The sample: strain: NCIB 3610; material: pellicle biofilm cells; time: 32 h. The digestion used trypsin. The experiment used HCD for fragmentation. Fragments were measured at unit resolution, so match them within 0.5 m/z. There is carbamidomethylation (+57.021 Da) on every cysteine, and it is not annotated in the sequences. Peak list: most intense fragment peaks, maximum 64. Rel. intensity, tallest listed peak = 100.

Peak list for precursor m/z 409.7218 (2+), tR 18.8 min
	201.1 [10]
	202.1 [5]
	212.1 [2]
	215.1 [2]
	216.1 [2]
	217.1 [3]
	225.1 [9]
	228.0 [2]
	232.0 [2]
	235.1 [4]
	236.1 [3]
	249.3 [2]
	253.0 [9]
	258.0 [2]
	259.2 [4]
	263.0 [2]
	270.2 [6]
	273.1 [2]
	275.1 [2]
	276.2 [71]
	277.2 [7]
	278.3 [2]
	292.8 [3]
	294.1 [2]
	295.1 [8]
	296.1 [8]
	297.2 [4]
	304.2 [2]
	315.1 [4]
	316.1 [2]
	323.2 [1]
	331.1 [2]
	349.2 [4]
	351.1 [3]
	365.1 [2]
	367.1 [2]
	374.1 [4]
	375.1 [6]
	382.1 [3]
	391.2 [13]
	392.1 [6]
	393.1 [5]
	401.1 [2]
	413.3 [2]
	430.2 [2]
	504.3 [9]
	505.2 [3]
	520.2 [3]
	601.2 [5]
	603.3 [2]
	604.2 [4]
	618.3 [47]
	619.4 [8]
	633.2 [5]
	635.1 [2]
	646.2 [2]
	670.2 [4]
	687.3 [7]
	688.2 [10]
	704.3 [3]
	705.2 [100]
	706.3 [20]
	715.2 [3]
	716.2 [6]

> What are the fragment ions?
276.2 [y2]; 391.2 [y3]; 504.3 [y4]; 253.0 [y4++]; 618.3 [y5]; 705.2 [y6]; 201.1 [b2]; 315.1 [b3]; 259.2 [y2-NH3]; 688.2 [y6-NH3]; 505.2 [y4 13C]; 619.4 [y5 13C]; 706.3 [y6 13C]

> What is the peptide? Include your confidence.
ISNLDTR, probability 99%

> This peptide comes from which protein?
Type II restriction enzyme BsuMI component YdiR (ydiR, O35025), residues 57 to 63.

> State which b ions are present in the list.
b2 and b3.

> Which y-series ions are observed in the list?
y2, y3, y4, y5 and y6.